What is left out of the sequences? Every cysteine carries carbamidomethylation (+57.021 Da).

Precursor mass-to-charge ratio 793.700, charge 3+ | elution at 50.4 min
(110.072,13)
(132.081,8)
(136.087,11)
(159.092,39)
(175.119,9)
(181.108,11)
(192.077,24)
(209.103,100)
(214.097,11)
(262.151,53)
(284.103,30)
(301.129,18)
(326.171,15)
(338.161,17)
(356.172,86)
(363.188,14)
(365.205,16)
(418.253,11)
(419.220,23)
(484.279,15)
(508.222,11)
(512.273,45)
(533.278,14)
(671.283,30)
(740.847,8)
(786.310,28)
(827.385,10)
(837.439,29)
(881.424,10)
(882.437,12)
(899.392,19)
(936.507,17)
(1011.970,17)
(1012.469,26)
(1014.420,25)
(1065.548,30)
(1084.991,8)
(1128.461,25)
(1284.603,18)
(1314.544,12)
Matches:
1) RAHFPLDVQ[Deamidated]WNDLDYMDSR, 0.99
Modified residues: deamidation on Q9
Elemental formula: C105H151N29O33S
From protein: Lysosomal alpha-glucosidase (GAA, P10253)
Stretches of unproven order: R1-H3, P5-D7, M16-D17
Labelled peaks: 209.103 is internal AH, 356.172 is internal AHF, 262.151 is y2+, 512.273 is b4+, 159.092 is W immonium, 1065.548 is b9+, 671.283 is y5+, 837.439 is b7+, 786.310 is y6+, 1128.461 is y9+, 1014.420 is y8+, 419.220 is b7++, 899.392 is y7+, 301.129 is internal WN, 936.507 is b8+, 365.205 is b3+, 484.279 is a4+, 326.171 is internal PLD, 533.278 is b9++, 110.072 is H immonium, 1314.544 is y10+, 508.222 is y4+, 181.108 is internal AH-CO, 175.119 is y1+, 740.847 is b12++

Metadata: The origin of the sample is Homo sapiens. Fragmentation: HCD.